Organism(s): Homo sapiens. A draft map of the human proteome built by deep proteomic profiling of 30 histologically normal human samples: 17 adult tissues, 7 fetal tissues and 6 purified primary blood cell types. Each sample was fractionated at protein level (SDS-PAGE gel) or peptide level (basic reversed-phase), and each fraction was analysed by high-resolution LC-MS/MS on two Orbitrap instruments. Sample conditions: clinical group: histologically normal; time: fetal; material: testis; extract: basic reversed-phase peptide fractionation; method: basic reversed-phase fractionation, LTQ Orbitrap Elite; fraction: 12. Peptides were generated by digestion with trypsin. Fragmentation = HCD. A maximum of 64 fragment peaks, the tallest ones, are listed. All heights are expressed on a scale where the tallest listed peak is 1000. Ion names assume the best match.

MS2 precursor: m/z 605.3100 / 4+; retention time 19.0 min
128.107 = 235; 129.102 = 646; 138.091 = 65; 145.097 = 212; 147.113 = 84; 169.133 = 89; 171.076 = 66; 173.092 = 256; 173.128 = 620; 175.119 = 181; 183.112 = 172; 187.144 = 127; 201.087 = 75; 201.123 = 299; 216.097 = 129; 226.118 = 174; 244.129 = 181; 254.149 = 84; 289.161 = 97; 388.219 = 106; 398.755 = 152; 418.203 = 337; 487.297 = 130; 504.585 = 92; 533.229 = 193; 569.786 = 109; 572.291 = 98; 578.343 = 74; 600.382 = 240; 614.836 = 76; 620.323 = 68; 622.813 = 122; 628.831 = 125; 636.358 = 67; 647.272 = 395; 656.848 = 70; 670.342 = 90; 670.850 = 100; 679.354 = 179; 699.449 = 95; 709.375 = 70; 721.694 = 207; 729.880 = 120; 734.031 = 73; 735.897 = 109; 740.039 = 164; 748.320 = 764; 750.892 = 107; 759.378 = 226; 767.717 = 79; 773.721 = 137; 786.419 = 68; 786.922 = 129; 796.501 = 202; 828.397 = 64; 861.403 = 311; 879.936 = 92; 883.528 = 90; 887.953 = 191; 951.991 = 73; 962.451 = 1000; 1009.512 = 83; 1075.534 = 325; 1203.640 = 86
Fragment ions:
| m/z | ion |
|---|---|
| 175.119 | y1 +R |
| 289.161 | y2 +N |
| 418.203 | y3 +Q[Deamidated] |
| 533.229 | y4 +D |
| 647.272 | y5 +N |
| 748.320 | y6 +T |
| 861.403 | y7 +I |
| 962.451 | y8 +T |
| 1075.534 | y9 +I |
| 1203.640 | y10 +K |
| 887.953 | y16(2+) |
| 1009.512 | y18(2+) +DK |
| 740.039 | y20(3+) +AE |
| 773.721 | y21(3+) +T |
| 201.123 | b2 +VT |
| 183.112 | b2-H2O |
| 254.149 | b3-H2O |
| 173.128 | a2 |
| 145.097 | int TA-CO |
| 173.092 | int TA |
| 201.087 | int AE |
| 216.097 | int TN |
| 244.129 | int DK |
Top candidate: VTAEDKGTGNKNKITITNDQ[Deamidated]NR (moderate); else VTAEDKGTGNKNKITITNDQN[Deamidated]R (very weak)
The site of the modification is ambiguous.
Source protein: Endoplasmic reticulum chaperone BiP (HSPA5, P11021)
Residues: 511-532
Organism: Homo sapiens
Measured neutral mass: 2417.211 Da